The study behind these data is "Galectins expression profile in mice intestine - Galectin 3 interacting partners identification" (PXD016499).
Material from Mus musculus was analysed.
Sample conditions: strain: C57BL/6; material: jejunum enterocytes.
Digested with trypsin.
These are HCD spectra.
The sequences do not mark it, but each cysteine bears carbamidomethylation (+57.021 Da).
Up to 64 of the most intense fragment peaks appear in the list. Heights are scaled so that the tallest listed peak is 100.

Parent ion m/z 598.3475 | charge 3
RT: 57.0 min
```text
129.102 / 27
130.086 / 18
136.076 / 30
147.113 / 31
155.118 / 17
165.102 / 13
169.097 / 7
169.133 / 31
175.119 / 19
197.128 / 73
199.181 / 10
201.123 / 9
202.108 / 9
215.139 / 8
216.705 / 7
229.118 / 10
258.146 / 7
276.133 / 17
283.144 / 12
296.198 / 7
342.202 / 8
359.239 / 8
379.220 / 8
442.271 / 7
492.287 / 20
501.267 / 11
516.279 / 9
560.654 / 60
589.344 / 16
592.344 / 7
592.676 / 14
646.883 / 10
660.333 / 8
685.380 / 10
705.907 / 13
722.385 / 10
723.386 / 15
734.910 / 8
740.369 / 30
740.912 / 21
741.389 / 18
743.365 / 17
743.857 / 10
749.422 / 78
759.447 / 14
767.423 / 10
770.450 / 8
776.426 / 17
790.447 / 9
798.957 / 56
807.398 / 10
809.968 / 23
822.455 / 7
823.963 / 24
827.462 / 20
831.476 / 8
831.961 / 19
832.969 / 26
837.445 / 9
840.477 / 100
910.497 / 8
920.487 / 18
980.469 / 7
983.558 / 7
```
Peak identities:
- y1, 147.113
- y4, 501.267
- y6, 770.450
- y7^2, 442.271
- y11^2, 705.907
- y12^2, 749.422
- y13^2, 798.957
- y14^2, 827.462
- b2, 197.128
- b3, 296.198
- b8, 910.497
- b11^2, 646.883
- b13^2, 759.447
- b14^2, 823.963
- y1-H2O, 129.102
- y1-NH3, 130.086
- y2-H2O, 258.146
- y12-NH3^2, 740.912
- y13-NH3^2, 790.447
- a2, 169.133
- precursor-H2O^3, 592.344
- precursor-NH3^3, 592.676
Peptide: (+26)-LGVSIREELLRPQEK (prob. 55%)